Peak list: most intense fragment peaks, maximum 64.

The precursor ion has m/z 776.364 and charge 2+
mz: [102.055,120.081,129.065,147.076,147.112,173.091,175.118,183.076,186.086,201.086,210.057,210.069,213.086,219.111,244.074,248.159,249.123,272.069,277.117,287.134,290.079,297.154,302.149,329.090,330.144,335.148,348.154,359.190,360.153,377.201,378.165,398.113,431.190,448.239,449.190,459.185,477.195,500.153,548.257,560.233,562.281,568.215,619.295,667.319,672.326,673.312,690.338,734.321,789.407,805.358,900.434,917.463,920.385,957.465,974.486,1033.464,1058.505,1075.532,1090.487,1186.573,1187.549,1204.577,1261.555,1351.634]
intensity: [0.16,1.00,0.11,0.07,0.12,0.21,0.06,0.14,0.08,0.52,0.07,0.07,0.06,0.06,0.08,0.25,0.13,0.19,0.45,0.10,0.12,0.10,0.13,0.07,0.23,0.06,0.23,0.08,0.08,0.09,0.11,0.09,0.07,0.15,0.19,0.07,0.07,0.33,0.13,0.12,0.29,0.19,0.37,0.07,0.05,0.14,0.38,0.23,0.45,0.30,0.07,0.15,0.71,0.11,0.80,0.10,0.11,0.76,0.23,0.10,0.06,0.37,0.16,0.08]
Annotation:
a1 102.055
Imm-F 120.081
y1 147.112
a2 173.091
b2-H2O 183.076
internal GQ 186.086
b2 201.086
internal AF 219.111
y2 248.159
internal FE-CO 249.123
internal FE 277.117
internal TGQ 287.134
b3-H2O 330.144
b3 348.154
y3-H2O 359.190
internal FET-H2O 360.153
y3 377.201
internal FET 378.165
y4 448.239
b4-H2O 459.185
b4 477.195
b5-H2O 560.233
y5 562.281
y12-H2O^2 667.319
y6-H2O 672.326
y6-NH3 673.312
y6 690.338
y7 789.407
y8-NH3 900.434
y8 917.463
y9-NH3 957.465
y9 974.486
y10-NH3 1058.505
y10 1075.532
y11-H2O 1186.573
y11-NH3 1187.549
y11 1204.577
y12 1351.634
What it could be:
1. EAFETGQVQNAETK (prob. 99%)
Monoisotopic mass: 1550.7213 Da
Share of listed intensity explained: 66%
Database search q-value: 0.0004
Measured neutral mass: 1550.713 Da
Order taken from the database: E1-A2
Probable co-eluting peptide: EC[Carbamidomethyl]GNGIDADAVNC[Carbamidomethyl]R (2+), giving y1 175.118, b2 290.079, y2 335.148, y3 449.190, y4 548.257, y5 619.295, y6 734.321, y7 805.358, y8 920.385, y9 1033.464, y10 1090.487, y12 1261.555

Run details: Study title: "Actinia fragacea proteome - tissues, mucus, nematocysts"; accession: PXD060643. Species sampled: Actinia fragacea. Sample details: extract: SDT buffer protein extract, trypsin digest. Digestion enzyme: trypsin. Which instrument and fragmentation? Q Exactive HF and HCD.